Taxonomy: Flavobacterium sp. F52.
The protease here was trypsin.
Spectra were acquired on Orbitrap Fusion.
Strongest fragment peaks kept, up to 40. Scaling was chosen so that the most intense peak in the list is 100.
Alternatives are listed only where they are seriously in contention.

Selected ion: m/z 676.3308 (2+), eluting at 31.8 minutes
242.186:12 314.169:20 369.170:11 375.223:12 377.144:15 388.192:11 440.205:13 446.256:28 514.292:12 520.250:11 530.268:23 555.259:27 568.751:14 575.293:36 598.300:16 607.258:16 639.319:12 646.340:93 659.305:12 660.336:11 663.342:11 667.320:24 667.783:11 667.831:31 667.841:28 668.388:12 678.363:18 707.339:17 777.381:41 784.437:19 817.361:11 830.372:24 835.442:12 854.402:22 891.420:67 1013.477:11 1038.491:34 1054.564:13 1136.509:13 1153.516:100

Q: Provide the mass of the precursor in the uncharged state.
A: 1350.647 Da = 2 × (m/z − 1.00728).

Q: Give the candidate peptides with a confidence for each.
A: VVDFNMAEAEVK
Confidence: 99%

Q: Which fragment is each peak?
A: 375.223 y3, 446.256 y4, 646.340 y6, 777.381 y7, 891.420 y8, 1038.491 y9, 1153.516 y10, 314.169 b3, 568.751 y10-NH3^2, 667.320 precursor-H2O^2, 377.144 internal DFN

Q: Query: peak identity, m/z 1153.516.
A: m/z 1153.516 is y10: the last 10 residues (DFNMAEAEVK), charge 1+.

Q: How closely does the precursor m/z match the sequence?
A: The expected m/z is 676.3318, making the error -1.4 ppm.

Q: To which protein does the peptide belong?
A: Acetate--CoA ligase (NU08_2234, A0A444VYS4, Flavobacterium anhuiense), residues 44 to 55; number of other genes with the same peptide: 1.

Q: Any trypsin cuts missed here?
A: No missed sites.